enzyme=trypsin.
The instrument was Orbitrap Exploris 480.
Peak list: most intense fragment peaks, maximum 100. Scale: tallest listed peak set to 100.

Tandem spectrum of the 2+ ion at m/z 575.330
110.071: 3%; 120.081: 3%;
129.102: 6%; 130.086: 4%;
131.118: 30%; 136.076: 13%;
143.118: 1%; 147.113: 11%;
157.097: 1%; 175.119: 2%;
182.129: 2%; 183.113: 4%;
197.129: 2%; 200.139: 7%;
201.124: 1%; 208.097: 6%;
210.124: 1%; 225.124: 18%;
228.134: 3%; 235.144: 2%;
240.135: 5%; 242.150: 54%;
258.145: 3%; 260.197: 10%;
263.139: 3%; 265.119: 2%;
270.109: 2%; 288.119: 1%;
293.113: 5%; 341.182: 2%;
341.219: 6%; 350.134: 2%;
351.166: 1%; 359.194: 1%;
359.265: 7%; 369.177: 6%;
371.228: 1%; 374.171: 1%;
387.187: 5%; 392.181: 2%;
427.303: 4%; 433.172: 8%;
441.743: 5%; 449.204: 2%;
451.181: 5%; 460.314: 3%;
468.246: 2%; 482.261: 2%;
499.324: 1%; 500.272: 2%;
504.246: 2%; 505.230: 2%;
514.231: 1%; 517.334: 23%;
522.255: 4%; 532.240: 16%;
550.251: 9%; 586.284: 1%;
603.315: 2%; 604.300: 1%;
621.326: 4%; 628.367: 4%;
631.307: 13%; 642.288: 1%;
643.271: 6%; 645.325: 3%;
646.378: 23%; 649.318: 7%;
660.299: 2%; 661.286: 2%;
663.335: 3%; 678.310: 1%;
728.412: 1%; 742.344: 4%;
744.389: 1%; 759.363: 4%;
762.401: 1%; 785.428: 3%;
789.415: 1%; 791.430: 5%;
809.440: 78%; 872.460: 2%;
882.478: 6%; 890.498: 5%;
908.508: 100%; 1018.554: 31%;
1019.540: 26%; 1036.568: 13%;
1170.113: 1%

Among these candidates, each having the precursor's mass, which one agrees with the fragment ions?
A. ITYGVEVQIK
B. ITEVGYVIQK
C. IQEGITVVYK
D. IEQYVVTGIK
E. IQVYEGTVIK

Best fit: E

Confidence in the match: 0.99
Peak annotations:
908.508  y8
809.440  y7
242.150  b2
1018.554  y9-H2O
1019.540  y9-NH3
517.334  y5
646.378  y6
225.124  b2-NH3
1036.568  y9
136.076  imm. Y
147.113  y1
260.197  y2
359.265  y3
200.139  int QV-CO
129.102  y1-H2O
341.219  b3
890.498  y8-H2O
791.430  y7-H2O
240.135  int GTV-H2O
293.113  int YE
451.181  int YEGT
387.187  int EGTV
130.086  y1-NH3
183.113  int TV-H2O
628.367  y6-H2O
460.314  y4
228.134  int QV
258.145  int GTV
263.139  int VY
350.134  int YEG
270.109  int EGT-H2O
235.144  int VY-CO
392.181  int VYE
265.119  int YE-CO
872.460  b8-H2O
449.204  int VYEG
374.171  int VYE-H2O
499.324  y5-H2O
371.228  int GTVI
288.119  int EGT
201.124  int TV